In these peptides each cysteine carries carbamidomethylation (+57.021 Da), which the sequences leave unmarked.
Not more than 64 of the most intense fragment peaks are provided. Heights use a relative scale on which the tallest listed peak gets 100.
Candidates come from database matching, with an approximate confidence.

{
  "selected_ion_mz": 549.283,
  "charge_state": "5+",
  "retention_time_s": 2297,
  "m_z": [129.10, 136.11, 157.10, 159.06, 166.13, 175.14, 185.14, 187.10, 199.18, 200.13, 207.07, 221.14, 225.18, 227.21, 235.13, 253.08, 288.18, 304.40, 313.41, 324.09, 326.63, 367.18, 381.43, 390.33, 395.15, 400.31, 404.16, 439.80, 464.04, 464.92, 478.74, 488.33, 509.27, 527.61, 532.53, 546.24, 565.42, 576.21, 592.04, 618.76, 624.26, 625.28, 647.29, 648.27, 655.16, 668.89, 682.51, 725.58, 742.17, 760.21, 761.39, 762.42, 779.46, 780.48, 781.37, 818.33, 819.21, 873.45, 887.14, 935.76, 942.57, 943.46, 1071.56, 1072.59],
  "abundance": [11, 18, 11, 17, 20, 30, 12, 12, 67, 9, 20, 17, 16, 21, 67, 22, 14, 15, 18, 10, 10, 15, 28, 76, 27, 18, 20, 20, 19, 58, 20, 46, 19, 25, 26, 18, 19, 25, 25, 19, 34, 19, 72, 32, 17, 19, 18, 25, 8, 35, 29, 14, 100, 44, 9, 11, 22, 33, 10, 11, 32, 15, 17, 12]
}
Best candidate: LLAGEHHDPHSVLGAHEYPGHTVIR (very strong, 99%)
Modifications: none; Chemical formula: C122H184N38O35; Matched intensity: 47%; Cleavages seen: 14 of 24; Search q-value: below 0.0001; Residues the ladder does not order: A3-D8, S11-V12, G14-H16, T22-V23
Peak labels: {"y1": 175.14, "y2": 288.18, "y4": 488.33, "y5++": 313.41, "y6": 682.51, "y7": 779.46, "y7++": 390.33, "y8": 942.57, "y9": 1071.56, "y12++": 668.89, "y13++": 725.58, "y15++": 818.33, "y16++": 887.14, "y17++": 935.76, "y17+++": 624.26, "b2": 227.21, "b8": 873.45, "b12++": 647.29, "y1-H2O": 157.10, "a2": 199.18, "Imm-Y": 136.11, "y7 isotope": 780.48, "y8 isotope": 943.46, "y9 isotope": 1072.59}

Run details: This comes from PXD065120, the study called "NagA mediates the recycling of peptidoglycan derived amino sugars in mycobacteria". Source species: Mycolicibacterium smegmatis. The sample: material: whole cells; medium: Middlebrook 7H9; time: mid-exponential phase (OD600 0.8); genotype: nagA deletion mutant. Digest: trypsin. Measurements were performed with Orbitrap Fusion as the instrument. Fragment tolerance: 0.5 m/z.